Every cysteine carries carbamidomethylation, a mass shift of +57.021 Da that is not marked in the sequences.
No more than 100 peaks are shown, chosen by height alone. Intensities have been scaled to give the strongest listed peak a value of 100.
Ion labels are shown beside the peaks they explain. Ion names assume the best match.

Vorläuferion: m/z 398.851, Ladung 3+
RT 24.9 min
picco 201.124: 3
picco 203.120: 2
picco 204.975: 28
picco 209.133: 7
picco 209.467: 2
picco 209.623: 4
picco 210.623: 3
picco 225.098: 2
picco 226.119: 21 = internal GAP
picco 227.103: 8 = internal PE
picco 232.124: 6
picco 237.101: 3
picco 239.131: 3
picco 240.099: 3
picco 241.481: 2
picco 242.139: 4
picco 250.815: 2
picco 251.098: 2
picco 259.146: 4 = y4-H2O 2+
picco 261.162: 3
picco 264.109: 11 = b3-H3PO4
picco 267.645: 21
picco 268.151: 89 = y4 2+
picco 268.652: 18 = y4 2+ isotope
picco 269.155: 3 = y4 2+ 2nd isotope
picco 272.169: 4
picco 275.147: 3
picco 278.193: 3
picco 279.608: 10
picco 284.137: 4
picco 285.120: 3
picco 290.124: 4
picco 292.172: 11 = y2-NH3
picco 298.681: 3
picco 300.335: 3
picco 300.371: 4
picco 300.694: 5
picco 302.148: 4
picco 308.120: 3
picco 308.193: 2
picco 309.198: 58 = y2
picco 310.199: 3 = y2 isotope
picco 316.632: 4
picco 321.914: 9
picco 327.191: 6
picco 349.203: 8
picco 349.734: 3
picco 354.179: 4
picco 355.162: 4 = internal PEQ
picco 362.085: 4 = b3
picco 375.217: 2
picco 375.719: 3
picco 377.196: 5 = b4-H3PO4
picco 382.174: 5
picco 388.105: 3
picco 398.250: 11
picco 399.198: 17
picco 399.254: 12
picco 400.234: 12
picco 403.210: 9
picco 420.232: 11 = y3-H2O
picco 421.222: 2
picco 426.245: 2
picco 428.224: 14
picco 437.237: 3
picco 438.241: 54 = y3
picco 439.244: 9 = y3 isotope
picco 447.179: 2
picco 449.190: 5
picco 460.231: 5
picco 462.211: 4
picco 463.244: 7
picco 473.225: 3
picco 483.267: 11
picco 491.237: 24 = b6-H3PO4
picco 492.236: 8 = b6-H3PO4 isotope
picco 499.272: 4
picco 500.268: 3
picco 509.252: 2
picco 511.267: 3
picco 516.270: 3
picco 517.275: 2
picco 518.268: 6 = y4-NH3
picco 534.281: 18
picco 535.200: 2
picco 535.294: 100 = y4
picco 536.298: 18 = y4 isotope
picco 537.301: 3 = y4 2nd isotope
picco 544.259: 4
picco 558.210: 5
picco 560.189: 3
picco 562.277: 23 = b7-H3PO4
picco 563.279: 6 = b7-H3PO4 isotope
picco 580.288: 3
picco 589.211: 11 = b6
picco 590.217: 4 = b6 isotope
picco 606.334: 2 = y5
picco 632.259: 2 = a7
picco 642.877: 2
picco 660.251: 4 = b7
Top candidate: GHS(+79.97)IGGAPEQR(+6.02)
Probability: 99%
Modifications: phosphorylation on S3 and a heavy SILAC label on R11
Elemental formula: C39[13C]6H74N17O19P
Calculated mass: 1193.5286 Da
Cleavages seen: 5 of 10
From protein: Protein Atg16l2 (ATG16L2, Q8NAA4)
Organism: Homo sapiens
Residues the ladder does not order: G1-S3, I4-G6, Q10-R11

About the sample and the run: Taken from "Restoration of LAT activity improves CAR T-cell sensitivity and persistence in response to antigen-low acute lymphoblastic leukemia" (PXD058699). The sample is from Homo sapiens. SDS/TCEP lysis, SP3 digestion with Lys-C/trypsin, TiO2 then Fe-NTA phosphopeptide enrichment, high-pH C18 fractionation into 12 concatenated fractions; SILAC (light/medium/heavy) analysed on Q Exactive HF-X. The sample: strain: Jurkat (CD22BBz CAR clone) co-incubated with NALM6; material: cells; time: 15 min co-incubation; extract: phosphopeptides (TiO2 and Fe-NTA enrichment); fraction: high pH fraction 11. Cleaved with trypsin. Measured on Q Exactive HF-X (HCD).